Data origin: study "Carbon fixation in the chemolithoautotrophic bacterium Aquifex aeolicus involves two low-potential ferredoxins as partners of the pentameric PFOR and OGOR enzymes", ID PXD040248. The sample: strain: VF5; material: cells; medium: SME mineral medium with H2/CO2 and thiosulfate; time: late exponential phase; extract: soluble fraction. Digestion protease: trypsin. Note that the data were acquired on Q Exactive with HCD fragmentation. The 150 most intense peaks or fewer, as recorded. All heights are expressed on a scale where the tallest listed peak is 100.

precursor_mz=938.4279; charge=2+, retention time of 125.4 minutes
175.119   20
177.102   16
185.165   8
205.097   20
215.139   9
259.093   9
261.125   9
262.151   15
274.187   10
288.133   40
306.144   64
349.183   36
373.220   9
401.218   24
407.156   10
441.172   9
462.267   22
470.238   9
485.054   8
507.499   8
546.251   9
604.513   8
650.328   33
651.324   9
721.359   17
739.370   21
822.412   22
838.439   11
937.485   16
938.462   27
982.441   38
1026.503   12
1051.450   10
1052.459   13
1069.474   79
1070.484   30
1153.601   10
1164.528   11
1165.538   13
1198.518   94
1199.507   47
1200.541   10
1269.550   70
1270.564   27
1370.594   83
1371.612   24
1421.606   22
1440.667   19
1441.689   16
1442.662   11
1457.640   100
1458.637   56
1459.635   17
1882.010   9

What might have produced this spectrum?
GFTLSTAESC(+57.02)TAGMLSSR
Confidence: very high
Runners-up: none in contention

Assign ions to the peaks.
- 175.119: y1
- 177.102: a2
- 205.097: b2
- 215.139: int(TL)
- 262.151: y2
- 288.133: b3-H2O
- 306.144: b3
- 349.183: y3
- 401.218: b4-H2O
- 462.267: y4
- 650.328: y6
- 721.359: y7
- 822.412: y8
- 982.441: y9
- 1052.459: y10-NH3
- 1069.474: y10
- 1070.484: y10 isotope
- 1198.518: y11
- 1269.550: y12
- 1270.564: y12 isotope
- 1370.594: y13
- 1457.640: y14
- 1458.637: y14 isotope
- 1459.635: y14 2nd isotope

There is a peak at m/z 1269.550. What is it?
The ion y12 gives the peak at m/z 1269.550; it corresponds to the last 12 residues (AESCTAGMLSSR), charge 1+.

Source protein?
CinA C-terminal domain-containing protein (aq_1996, O67801), residues 89 to 106.